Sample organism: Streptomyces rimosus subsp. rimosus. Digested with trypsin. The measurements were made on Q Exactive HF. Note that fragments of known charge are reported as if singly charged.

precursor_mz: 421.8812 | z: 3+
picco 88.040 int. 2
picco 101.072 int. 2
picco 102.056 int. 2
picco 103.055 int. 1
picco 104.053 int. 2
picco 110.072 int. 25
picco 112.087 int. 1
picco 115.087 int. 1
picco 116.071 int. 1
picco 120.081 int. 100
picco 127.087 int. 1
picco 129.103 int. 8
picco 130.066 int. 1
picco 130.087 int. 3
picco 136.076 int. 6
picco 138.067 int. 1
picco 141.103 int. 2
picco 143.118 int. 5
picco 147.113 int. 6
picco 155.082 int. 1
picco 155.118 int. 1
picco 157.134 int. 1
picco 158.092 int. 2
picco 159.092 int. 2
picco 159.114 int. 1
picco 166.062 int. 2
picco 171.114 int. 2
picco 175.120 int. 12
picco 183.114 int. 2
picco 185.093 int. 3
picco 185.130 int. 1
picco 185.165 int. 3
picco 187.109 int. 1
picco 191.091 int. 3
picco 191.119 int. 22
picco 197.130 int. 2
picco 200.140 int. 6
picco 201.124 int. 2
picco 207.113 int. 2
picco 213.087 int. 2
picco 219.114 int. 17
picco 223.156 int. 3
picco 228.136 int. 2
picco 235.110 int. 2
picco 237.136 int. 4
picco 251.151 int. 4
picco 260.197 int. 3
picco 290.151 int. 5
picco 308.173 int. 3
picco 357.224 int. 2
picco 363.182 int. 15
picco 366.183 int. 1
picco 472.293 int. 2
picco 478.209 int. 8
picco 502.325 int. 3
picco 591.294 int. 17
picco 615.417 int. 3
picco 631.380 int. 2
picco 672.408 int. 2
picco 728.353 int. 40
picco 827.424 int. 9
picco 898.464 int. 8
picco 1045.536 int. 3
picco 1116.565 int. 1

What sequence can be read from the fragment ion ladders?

The 3+ precursor ion, m/z 421.8812, has neutral mass 1262.622 Da.

Starting from water plus a proton (19.018), the y series reads from the C-terminus:
y1 175.120: +156.102 = R
y3 363.182: +188.062 = a gap that could be G + M, or S + T
y4 478.209: +115.027 = D
y5 591.294: +113.085 = L/I
y6 728.353: +137.059 = H
y7 827.424: +99.071 = V
y8 898.464: +71.040 = A
y9 1045.536: +147.072 = F
y10 1116.565: +71.029 = A
From the last y ion to the intact peptide (MH+): 147.06 = F

The b-ion series, read from the N-terminus, with a start of 1.007 (one proton):
b2 219.114: +218.107 = a gap that could be A + F
b3 366.183: +147.069 = F

Reading, N- to C-terminus: FAFAVHLD[188.062]R (unresolved stretches are given as masses). L is written for L/I.

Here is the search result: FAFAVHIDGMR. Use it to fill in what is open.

Gap 188.062 -> GM (188.062)
Whole peptide: calculated 1262.623 Da, measured 1262.622.

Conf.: 99%
Peak identities: [(120.081, "imm F"), (728.353, "y6"), (110.072, "imm H"), (191.119, "a2"), (591.294, "y5"), (219.114, "b2"), (363.182, "y3"), (175.120, "y1"), (827.424, "y7"), (478.209, "y4"), (898.464, "y8"), (143.118, "int AV-CO"), (290.151, "int AFA"), (237.136, "int VH"), (251.151, "int HI"), (1045.536, "y9"), (308.173, "int AVH"), (223.156, "int HI-CO"), (88.040, "imm D"), (158.092, "y1-NH3"), (171.114, "int AV"), (104.053, "imm M"), (1116.565, "y10"), (366.183, "b3"), (112.087, "imm R-NH3")]